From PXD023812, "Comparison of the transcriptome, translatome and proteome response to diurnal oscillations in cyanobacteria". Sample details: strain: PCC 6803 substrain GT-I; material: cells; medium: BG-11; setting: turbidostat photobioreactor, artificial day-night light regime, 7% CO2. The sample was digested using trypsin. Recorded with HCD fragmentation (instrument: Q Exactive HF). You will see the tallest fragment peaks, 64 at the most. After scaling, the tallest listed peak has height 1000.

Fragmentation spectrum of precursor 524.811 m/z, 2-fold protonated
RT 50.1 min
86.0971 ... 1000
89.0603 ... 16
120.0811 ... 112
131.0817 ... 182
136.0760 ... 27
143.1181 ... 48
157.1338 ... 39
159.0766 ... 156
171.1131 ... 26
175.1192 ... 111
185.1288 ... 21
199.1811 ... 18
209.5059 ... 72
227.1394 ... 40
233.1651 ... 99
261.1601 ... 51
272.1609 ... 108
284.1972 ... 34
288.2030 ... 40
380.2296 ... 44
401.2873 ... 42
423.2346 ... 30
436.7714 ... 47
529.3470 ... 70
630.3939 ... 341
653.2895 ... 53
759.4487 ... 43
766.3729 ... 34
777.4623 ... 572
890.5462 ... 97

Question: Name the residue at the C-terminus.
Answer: R = arginine.

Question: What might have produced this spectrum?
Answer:
  SAIFTQLLR	0.99

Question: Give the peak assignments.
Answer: {"86.0971": "Imm-L/I", "120.0811": "Imm-F", "131.0817": "a2", "157.1338": "internal-AI-CO", "159.0766": "b2", "175.1192": "y1", "185.1288": "internal-AI", "233.1651": "internal-IF-CO", "261.1601": "internal-IF", "272.1609": "b3", "288.2030": "y2", "380.2296": "y6-H2O^2", "401.2873": "y3", "436.7714": "y7-H2O^2", "529.3470": "y4", "630.3939": "y5", "759.4487": "y6-H2O", "777.4623": "y6", "890.5462": "y7"}

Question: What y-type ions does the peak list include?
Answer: y1, y2, y3, y4, y5, y6 and y7.

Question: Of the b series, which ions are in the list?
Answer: b2 and b3.